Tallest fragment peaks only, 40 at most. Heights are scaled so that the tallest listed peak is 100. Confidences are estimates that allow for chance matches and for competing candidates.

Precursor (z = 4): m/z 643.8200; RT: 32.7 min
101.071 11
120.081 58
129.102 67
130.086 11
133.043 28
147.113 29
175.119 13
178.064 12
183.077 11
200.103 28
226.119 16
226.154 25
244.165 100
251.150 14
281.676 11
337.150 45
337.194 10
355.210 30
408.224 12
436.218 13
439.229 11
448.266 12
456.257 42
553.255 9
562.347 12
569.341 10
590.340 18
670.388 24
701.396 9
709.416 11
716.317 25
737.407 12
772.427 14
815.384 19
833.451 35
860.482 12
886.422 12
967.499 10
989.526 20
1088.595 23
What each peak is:
147.113 → y1
244.165 → y2
701.396 → y6
448.266 → b3
590.340 → b5
737.407 → b6
967.499 → b8
129.102 → y1-18
130.086 → y1-17
226.154 → y2-18
251.150 → b4-18^2
562.347 → a5
709.416 → a6
101.071 → imm Q
120.081 → imm F
133.043 → imm C(cam)
Top candidate: RYKAAFTEC(cam)C(cam)QAADKAAC(cam)LLPK
Confidence: high
Modifications: carbamidomethylation on C9, carbamidomethylation on C10 and carbamidomethylation on C18
Molecular formula: C110H178N32O33S3
Theoretical neutral mass: 2571.2396 Da
Bond coverage: 7 of 21
Protein's organism: Homo sapiens

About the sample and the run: Taxon: Homo sapiens. Conditions of this sample: material: PBMC supernatant (secretome). The enzyme used for digestion was trypsin. The method of fragmentation was HCD.